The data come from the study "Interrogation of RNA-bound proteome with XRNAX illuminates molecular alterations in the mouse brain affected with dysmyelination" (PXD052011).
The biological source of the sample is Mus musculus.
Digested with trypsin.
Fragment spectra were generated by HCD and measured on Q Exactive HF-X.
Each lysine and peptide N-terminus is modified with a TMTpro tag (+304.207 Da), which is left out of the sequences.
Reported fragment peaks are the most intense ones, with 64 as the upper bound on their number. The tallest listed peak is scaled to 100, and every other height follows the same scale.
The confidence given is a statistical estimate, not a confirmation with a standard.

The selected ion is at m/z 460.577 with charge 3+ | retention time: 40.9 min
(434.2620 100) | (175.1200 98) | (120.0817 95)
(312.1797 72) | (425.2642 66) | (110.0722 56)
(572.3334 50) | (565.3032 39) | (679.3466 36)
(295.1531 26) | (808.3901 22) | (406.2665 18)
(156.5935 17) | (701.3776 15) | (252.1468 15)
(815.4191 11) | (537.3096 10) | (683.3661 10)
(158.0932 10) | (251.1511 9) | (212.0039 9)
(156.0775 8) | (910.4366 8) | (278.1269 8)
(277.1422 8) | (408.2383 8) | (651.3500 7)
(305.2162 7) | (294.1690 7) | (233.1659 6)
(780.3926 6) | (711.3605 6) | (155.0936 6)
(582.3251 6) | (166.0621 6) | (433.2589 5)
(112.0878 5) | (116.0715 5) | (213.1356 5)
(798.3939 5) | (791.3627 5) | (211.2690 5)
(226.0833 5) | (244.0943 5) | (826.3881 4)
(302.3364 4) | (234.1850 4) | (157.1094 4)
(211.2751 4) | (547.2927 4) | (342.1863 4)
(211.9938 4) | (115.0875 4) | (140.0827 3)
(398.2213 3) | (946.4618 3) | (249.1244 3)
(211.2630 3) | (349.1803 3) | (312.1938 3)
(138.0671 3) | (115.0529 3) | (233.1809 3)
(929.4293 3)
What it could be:
  EMNEFIHR 0.99
Modifications: only the fixed ones; Theoretical neutral mass: 1378.6988 Da; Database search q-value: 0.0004; Source protein: Arginine/serine-rich protein PNISR (Pnisr, A2AJT4); Location: 454-461; Organism: Mus musculus; Stretches of unproven order: none
Fragment annotation:
(434.2620 100) b1 | (175.1200 98) y1 | (120.0817 95) Imm-F
(312.1797 72) y2 | (425.2642 66) y3 | (110.0722 56) Imm-H
(572.3334 50) y4 | (565.3032 39) b2 | (679.3466 36) b3
(295.1531 26) y2-NH3 | (808.3901 22) b4 | (406.2665 18) a1
(156.5935 17) y2²⁺ | (701.3776 15) y5 | (252.1468 15) unassigned
(815.4191 11) y6 | (537.3096 10) a2 | (683.3661 10) y5-H2O
(158.0932 10) y1-NH3 | (251.1511 9) internal IH | (212.0039 9) unassigned
(156.0775 8) unassigned | (910.4366 8) unassigned | (278.1269 8) unassigned
(277.1422 8) unassigned | (408.2383 8) y3-NH3 | (651.3500 7) a3
(305.2162 7) whole tag | (294.1690 7) y2-H2O | (233.1659 6) unassigned
(780.3926 6) a4 | (711.3605 6) unassigned | (155.0936 6) unassigned
(582.3251 6) unassigned | (166.0621 6) unassigned | (433.2589 5) unassigned
(112.0878 5) Imm-R-NH3 | (116.0715 5) unassigned | (213.1356 5) y3²⁺
(798.3939 5) y6-NH3 | (791.3627 5) b4-NH3 | (211.2690 5) unassigned
(226.0833 5) internal NE-H2O | (244.0943 5) internal NE | (826.3881 4) unassigned
(302.3364 4) unassigned | (234.1850 4) unassigned | (157.1094 4) y1-H2O
(211.2751 4) unassigned | (547.2927 4) b2-H2O | (342.1863 4) y5-H2O²⁺
(211.9938 4) unassigned | (115.0875 4) unassigned | (140.0827 3) unassigned
(398.2213 3) internal FIH | (946.4618 3) y7 | (249.1244 3) unassigned
(211.2630 3) unassigned | (349.1803 3) unassigned | (312.1938 3) unassigned
(138.0671 3) unassigned | (115.0529 3) unassigned | (233.1809 3) unassigned
(929.4293 3) y7-NH3